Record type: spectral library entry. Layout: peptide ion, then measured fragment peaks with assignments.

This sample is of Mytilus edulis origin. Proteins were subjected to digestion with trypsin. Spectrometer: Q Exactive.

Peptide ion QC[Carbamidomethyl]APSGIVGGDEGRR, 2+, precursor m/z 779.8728
* 1402.631(3)
* 1385.616(6)
* 1384.635(2) b14
* 1367.609(3) b14-NH3
* 1270.657(3) y13
* 1253.629(4) y13-NH3
* 1199.607(7) y12
* 1182.583(14) y12-NH3
* 1181.597(4) y12-H2O
* 1157.599(2)
* 1139.582(4)
* 1085.525(3) y11-NH3
* 1043.502(3)
* 1042.453(2) b11
* 1025.500(7)
* 1024.462(4) b11-H2O
* 998.498(3) y10-NH3
* 828.393(8) y8-NH3
* 771.360(100) p-NH3 2+
* 770.867(32) p-H2O 2+
* 763.418(2)
* 762.854(9)
* 762.342(14)
* 761.859(4)
* 761.424(5)
* 746.354(4) y7
* 735.422(6)
* 729.326(9) y7-NH3
* 725.366(3)
* 715.845(4) y14 2+
* 697.300(2) b7-NH3
* 635.826(7) y13 2+
* 600.309(15) y12 2+
* 592.306(7)
* 591.793(7) y12-NH3 2+
* 566.198(4)
* 517.282(15) y4
* 500.253(5) y4-NH3
* 499.272(4) y4-H2O
* 479.224(6)
* 461.212(2)
* 457.251(2)
* 388.241(5) y3
* 360.132(9) b3
* 355.197(3) internal-PSGI
* 343.106(6) b3-NH3
* 342.122(6) b3-H2O
* 327.202(5) internal-GIVG
* 321.154(5)
* 289.096(10) b2
* 272.069(5) b2-NH3
* 271.084(6) b2-H2O
* 269.124(4)
* 252.096(4)
* 243.091(3)
* 224.102(3)
* 198.087(3)
* 175.118(22) y1
* 171.112(4) internal-GI
* 158.092(3) y1-NH3
* 146.092(4)
* 136.075(3)
* 129.065(2)
* 112.087(2) immonium R-NH3
Reliability: 0.99

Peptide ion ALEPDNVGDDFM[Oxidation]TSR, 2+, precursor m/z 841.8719
* 1369.571(40) y12
* 1349.656(19)
* 1348.649(10)
* 1305.569(47) y12-CH4SO
* 1278.605(20)
* 1273.498(8)
* 1215.567(8)
* 1214.547(25)
* 1213.541(24)
* 1204.568(20)
* 1191.570(7)
* 1190.593(8)
* 1157.496(8) y10
* 1149.561(34)
* 1093.501(12)
* 1089.548(15)
* 1088.531(8)
* 1066.483(21)
* 1044.454(21)
* 1043.437(18) y9
* 1002.484(30)
* 979.463(9)
* 976.461(7)
* 958.462(37)
* 952.445(8)
* 951.454(18)
* 944.377(100) y8
* 933.510(8)
* 887.469(17)
* 880.382(78) y8-CH4SO
* 863.408(9)
* 862.393(9)
* 847.416(56)
* 846.407(52)
* 833.431(19)
* 823.357(7) y7-CH4SO
* 772.328(21) y6
* 708.344(12)
* 685.790(8)
* 664.345(7)
* 657.300(20) y5
* 653.287(8)
* 652.929(10)
* 593.301(23) y5-CH4SO
* 426.195(10) internal-PDNV
* 398.201(18)
* 345.222(8)
* 341.219(9)
* 327.129(50) internal-PDN
* 299.171(8)
* 270.180(31)
* 262.151(8) y2
* 232.075(18)
* 216.097(8)
* 213.087(18)
* 200.102(19)
* 185.128(29) b2
* 175.119(43) y1
* 171.112(37)
* 157.133(40) a2
* 143.117(18)
* 136.075(28)
* 129.102(9)
* 120.081(7) immonium F
Reliability: 0.99

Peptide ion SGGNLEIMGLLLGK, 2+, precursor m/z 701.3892
* 1243.028(13)
* 1127.088(11)
* 1039.992(19)
* 992.500(13)
* 973.563(47)
* 971.974(18)
* 919.442(13)
* 868.962(11)
* 844.533(64) y8
* 758.624(11)
* 731.445(52) y7
* 660.225(11)
* 657.370(12)
* 621.265(50)
* 600.410(41) y6
* 557.268(71)
* 544.279(19)
* 541.226(13) b6-NH3
* 540.237(16) b6-H2O
* 516.277(10)
* 430.303(50) y4
* 396.187(11)
* 390.022(9)
* 357.045(9)
* 342.166(12)
* 317.219(40) y3
* 316.125(22) b4
* 299.100(12) b4-NH3
* 288.132(10) a4
* 284.196(11) internal-GLL
* 271.102(11)
* 228.134(15)
* 225.122(13)
* 215.139(20)
* 204.135(34) y2
* 201.123(18)
* 197.128(22)
* 187.109(12) y2-NH3
* 183.113(14)
* 177.269(9)
* 175.120(13)
* 172.072(10)
* 171.113(16)
* 159.092(15)
* 155.902(10)
* 147.113(48) y1
* 145.061(22) b2
* 143.118(21)
* 136.076(90)
* 130.087(23) y1-NH3
* 129.103(48) y1-H2O
* 120.081(100)
* 110.072(51)
* 102.055(10) immonium E
* 101.072(15)
* 96.912(9)
Reliability: 0.99

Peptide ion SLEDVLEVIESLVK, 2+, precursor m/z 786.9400
* 1372.762(16) y12
* 1244.718(8)
* 1243.696(24)
* 1218.593(5)
* 1129.700(6)
* 1128.682(7) y10
* 1101.582(5)
* 1029.616(77) y9
* 942.456(5)
* 916.537(50) y8
* 898.526(4) y8-H2O
* 885.461(6) b8
* 759.380(6)
* 757.417(5)
* 688.423(27) y6
* 671.358(5)
* 653.343(7)
* 586.268(5)
* 575.338(15) y5
* 558.271(6)
* 544.261(7) b5
* 540.264(4)
* 526.249(7) b5-H2O
* 524.311(8)
* 516.264(5) a5
* 499.242(4)
* 498.255(4)
* 457.231(12) internal-LEDV
* 446.297(27) y4
* 445.192(34) b4
* 429.233(7) internal-VIES
* 427.182(7) b4-H2O
* 411.225(4)
* 401.241(4)
* 359.265(5) y3
* 358.159(4) internal-LED
* 344.143(8) internal-EDV
* 342.201(14) internal-VLE
* 330.165(19) b3
* 328.187(4) internal-DVL
* 326.132(5) internal-EDV-H2O
* 312.154(15) b3-H2O
* 246.181(8) y2
* 245.076(32) internal-ED
* 243.133(20) internal-LE
* 229.118(5) internal-EV
* 227.177(3)
* 227.065(16) internal-ED-H2O
* 215.101(3) internal-DV
* 213.159(7) internal-VL
* 201.123(44) b2
* 199.070(6)
* 187.108(3) internal-DV-CO
* 185.164(6) internal-VL-CO
* 181.061(4)
* 173.128(100) a2
* 147.112(6) y1
* 139.075(2)
* 130.086(4) y1-NH3
* 129.102(4) y1-H2O
* 123.080(8)
* 120.080(3)
* 110.071(3)
* 109.064(2)
Reliability: 0.99

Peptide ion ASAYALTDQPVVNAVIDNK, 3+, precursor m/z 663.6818
* 1179.634(10) y11-NH3
* 1068.600(100) y10
* 1051.573(14) y10-NH3
* 971.542(24) y9
* 921.430(33) b9
* 910.442(11)
* 903.416(18) b9-H2O
* 884.463(26)
* 878.468(13)
* 872.482(86) y8
* 855.456(10) y8-NH3
* 793.372(12) b8
* 773.414(84) y7
* 756.388(13) y7-NH3
* 738.391(10)
* 678.347(13) b7
* 660.356(15)
* 659.370(43) y6
* 590.328(16)
* 588.335(44) y5
* 580.344(11) internal-PVVNAV
* 577.297(27) b6
* 559.286(17) b6-H2O
* 549.302(10) a6
* 534.809(14) y10 2+
* 529.258(11)
* 491.259(11)
* 489.265(64) y4
* 488.248(10)
* 481.276(24) internal-PVVNA
* 464.211(26) b5
* 446.201(13) b5-H2O
* 436.218(13) a5
* 410.238(12) internal-PVVN
* 393.174(25) b4
* 384.224(16) internal-VVNA
* 376.182(57) y3
* 375.164(25) b4-H2O
* 365.181(19) a4
* 345.139(23) internal-TDQ
* 341.144(10) internal-DQP
* 323.135(10)
* 322.140(14) internal-SAY
* 306.143(16) internal-AYA
* 304.128(10) internal-SAY-H2O
* 296.195(14) internal-PVV
* 285.155(56) internal-VNA
* 261.155(57) y2
* 244.128(12) y2-NH3
* 244.093(17) internal-DQ
* 235.107(40) internal-AY
* 230.113(17) b3
* 226.118(13) internal-QP
* 217.081(16) internal-TD
* 214.119(17) internal-VN
* 212.103(52) b3-H2O
* 209.091(10)
* 207.112(25) internal-AY-CO
* 197.128(28) internal-PV
* 173.128(9)
* 169.133(44) internal-PV-CO
* 167.081(13)
* 159.076(10) b2
* 141.065(10) b2-H2O
Reliability: 0.99